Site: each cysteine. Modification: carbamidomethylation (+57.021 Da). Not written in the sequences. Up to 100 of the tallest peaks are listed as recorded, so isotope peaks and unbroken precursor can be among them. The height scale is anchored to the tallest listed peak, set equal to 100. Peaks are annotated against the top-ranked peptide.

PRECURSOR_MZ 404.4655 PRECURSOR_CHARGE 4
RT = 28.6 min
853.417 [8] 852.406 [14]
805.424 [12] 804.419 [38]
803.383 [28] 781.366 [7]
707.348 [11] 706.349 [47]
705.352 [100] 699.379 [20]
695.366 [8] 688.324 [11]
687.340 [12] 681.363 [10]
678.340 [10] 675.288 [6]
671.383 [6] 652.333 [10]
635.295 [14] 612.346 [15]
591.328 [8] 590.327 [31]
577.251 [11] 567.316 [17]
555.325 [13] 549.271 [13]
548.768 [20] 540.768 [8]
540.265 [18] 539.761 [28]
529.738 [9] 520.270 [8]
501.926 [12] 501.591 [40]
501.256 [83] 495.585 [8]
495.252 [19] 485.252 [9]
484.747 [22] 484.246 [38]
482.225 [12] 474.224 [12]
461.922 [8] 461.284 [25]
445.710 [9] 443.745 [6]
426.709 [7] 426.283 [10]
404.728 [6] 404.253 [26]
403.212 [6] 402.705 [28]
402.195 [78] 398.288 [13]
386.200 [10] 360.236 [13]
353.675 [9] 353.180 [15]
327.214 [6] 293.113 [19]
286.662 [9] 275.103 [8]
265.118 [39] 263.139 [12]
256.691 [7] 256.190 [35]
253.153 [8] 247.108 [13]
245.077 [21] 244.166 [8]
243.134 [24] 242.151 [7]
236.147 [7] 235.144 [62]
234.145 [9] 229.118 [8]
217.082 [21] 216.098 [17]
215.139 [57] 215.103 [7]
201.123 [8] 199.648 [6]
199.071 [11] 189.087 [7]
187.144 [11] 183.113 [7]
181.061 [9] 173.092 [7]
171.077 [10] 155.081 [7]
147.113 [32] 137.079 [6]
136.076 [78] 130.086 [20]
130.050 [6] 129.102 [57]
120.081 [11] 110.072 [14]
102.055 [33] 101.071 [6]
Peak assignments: y1 +K at 147.113; y4 +RCG at 520.270; y5 +D at 635.295; y7 +PA at 803.383; y7(2+) at 402.195; y8(2+) +S at 445.710; y9(2+) +G at 474.224; y14(3+) at 501.256; b3 +IGR at 327.214; b4 +V at 426.283; y1-H2O at 129.102; y1-NH3 at 130.086; y6-H2O at 688.324; y10-H2O(2+) at 529.738; a4 at 398.288; imm E at 102.055; y14(3+) iso1 at 501.591; y14(3+) iso2 at 501.926
ID: IGRVIEGSPADRCGK, 0.99
Elemental formula: C66H115N23O22S
Explained intensity: 26%
Bond coverage: 9 of 14
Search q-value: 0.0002
Source protein: Membrane-associated guanylate kinase, WW and PDZ domain-containing protein 3 (MAGI3, Q5TCQ9)
Protein's organism: Homo sapiens
Precursor neutral mass: 1613.833 Da
Residues whose order the peaks leave open: G2-R3, I5-E6, P9-A10, R12-G14

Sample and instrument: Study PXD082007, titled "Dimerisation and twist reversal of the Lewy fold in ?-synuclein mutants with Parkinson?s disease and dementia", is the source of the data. The sample originates from Homo sapiens. The sample: material: brain; extract: sarkosyl-insoluble fraction; method: label-free LC-MS/MS, Q Exactive Plus. The digestion used trypsin. How were the ions fragmented? By HCD.